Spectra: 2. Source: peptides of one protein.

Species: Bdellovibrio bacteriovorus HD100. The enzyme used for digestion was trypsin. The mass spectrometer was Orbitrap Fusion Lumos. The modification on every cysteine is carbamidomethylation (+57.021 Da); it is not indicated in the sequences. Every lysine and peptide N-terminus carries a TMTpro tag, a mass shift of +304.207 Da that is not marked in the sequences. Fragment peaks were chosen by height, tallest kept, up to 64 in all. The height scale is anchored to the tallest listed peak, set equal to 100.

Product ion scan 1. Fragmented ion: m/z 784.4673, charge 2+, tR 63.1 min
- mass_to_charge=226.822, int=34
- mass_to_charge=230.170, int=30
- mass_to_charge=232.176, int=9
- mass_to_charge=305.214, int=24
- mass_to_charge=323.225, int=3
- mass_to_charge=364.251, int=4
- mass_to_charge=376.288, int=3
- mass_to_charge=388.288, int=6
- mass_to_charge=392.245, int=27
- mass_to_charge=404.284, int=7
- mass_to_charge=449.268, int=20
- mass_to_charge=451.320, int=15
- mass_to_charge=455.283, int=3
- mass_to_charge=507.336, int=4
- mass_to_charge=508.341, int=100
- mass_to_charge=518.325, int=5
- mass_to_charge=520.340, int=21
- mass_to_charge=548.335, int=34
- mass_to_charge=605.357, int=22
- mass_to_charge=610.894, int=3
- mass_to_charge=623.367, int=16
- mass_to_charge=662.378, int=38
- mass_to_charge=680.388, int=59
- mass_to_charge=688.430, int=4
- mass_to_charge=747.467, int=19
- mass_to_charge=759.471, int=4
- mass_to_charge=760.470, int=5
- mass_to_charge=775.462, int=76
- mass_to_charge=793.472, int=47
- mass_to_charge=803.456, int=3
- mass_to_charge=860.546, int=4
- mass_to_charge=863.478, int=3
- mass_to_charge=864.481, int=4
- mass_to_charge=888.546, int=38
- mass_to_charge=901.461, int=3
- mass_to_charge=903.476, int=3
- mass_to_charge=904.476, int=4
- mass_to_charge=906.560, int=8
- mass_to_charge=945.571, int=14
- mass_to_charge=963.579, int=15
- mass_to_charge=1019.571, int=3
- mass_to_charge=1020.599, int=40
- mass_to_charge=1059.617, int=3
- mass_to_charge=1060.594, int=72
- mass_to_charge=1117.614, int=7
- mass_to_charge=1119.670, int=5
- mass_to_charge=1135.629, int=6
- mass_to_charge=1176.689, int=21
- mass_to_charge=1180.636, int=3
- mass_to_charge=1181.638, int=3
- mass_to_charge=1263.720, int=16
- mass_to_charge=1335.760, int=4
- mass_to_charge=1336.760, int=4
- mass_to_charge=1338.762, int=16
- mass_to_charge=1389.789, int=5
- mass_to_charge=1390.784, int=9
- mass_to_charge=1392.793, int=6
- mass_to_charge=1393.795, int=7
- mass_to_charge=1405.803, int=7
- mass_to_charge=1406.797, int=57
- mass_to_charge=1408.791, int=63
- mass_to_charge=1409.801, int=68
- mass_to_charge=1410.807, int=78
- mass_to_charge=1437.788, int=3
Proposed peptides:
1. SGVGGILGDGK, probability 0.99
What each peak is: 451.320 -> y1, 508.341 -> y2, 623.367 -> y3, 680.388 -> y4, 793.472 -> y5, 906.560 -> y6, 963.579 -> y7, 1020.599 -> y8, 1119.670 -> y9, 1176.689 -> y10, 392.245 -> b1, 449.268 -> b2, 548.335 -> b3, 605.357 -> b4, 662.378 -> b5, 775.462 -> b6, 888.546 -> b7, 945.571 -> b8, 1060.594 -> b9, 1117.614 -> b10, 364.251 -> a1, 520.340 -> a3, 747.467 -> a6, 860.546 -> a7, 305.214 -> tag ion

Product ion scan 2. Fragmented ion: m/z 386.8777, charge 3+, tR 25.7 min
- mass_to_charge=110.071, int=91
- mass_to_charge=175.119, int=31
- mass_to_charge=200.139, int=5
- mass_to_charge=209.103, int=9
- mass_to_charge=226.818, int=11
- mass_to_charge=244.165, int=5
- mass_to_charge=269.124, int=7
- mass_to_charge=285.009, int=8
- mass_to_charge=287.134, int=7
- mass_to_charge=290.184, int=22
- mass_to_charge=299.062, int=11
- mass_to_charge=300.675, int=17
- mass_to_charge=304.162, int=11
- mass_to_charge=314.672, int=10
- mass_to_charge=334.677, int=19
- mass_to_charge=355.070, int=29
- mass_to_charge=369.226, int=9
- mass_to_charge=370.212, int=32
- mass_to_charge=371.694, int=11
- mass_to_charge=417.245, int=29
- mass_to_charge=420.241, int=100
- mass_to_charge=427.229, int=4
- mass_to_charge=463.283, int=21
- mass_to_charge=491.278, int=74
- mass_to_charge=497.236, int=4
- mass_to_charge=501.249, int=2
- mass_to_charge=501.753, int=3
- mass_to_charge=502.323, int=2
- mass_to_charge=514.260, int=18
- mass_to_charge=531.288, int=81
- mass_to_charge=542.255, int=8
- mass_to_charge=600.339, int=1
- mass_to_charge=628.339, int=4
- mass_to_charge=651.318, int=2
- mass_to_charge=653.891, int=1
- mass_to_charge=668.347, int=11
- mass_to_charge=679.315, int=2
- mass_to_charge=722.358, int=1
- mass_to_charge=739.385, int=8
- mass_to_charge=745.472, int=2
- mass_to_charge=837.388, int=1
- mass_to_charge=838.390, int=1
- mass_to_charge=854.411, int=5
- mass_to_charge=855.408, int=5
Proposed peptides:
1. DAHNLER, probability 0.99
What each peak is: 175.119 -> y1, 304.162 -> y2, 417.245 -> y3, 531.288 -> y4, 668.347 -> y5, 334.677 -> y5++, 739.385 -> y6, 420.241 -> b1, 491.278 -> b2, 628.339 -> b3, 314.672 -> b3++, 371.694 -> b4++, 287.134 -> y2-NH3, 514.260 -> y4-NH3, 651.318 -> y5-NH3, 722.358 -> y6-NH3, 463.283 -> a2, 600.339 -> a3, 209.103 -> AH internal, 110.071 -> imm H

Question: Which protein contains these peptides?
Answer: Cell division inhibitor SULA (sulA, Q6ML18).

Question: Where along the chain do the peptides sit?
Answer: SGVGGILGDGK (182-192), DAHNLER (325-331).

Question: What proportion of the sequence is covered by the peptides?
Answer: Residue count: 18 covered of 456 total (4%).